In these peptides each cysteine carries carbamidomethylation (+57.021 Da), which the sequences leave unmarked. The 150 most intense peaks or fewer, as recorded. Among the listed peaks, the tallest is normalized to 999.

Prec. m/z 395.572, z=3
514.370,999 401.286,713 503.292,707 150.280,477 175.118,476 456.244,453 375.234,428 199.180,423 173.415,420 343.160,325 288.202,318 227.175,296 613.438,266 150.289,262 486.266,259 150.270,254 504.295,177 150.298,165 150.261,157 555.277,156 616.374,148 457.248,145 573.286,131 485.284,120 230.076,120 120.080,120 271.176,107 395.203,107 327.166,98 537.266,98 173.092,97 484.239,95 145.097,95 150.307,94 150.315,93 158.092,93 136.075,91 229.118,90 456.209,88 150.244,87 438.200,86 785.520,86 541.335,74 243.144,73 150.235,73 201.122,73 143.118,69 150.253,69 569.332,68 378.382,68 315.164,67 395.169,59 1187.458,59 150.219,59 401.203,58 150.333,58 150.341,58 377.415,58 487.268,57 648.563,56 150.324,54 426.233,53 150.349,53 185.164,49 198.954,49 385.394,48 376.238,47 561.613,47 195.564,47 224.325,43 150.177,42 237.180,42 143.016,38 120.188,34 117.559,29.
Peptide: IINDLLQSLR
P(correct): 0.99
Modified residues: none
Share of listed intensity explained: 40%
Bonds covered: 7 of 9
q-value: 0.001
Protein match: Far upstream element-binding protein 2 (KHSRP, Q92945)
Observed mass: 1183.694 Da
Matched peaks: 158.092 -> y1-NH3, 175.118 -> y1, 199.180 -> a2, 227.175 -> b2, 243.144 -> y4-H2O^2+, 271.176 -> y2-NH3, 288.202 -> y2, 343.160 -> int(IND), 375.234 -> y3, 376.238 -> y3 isotope, 456.244 -> b4, 457.248 -> b4 isotope, 485.284 -> y4-H2O, 486.266 -> y4-NH3, 487.268 -> y4-NH3 isotope, 503.292 -> y4, 504.295 -> y4 isotope, 541.335 -> a5, 569.332 -> b5, 616.374 -> y5
Probably co-isolated: TAVETAVLLLR (3+, m/z 395.91): 173.092 -> b2, 401.203 -> b4, 401.286 -> y3, 514.370 -> y4, 573.286 -> b6, 613.438 -> y5, 785.520 -> y7

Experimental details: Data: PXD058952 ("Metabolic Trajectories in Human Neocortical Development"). Sample origin: Homo sapiens. Protein cleavage by trypsin. Run on Orbitrap Fusion, fragmented with HCD.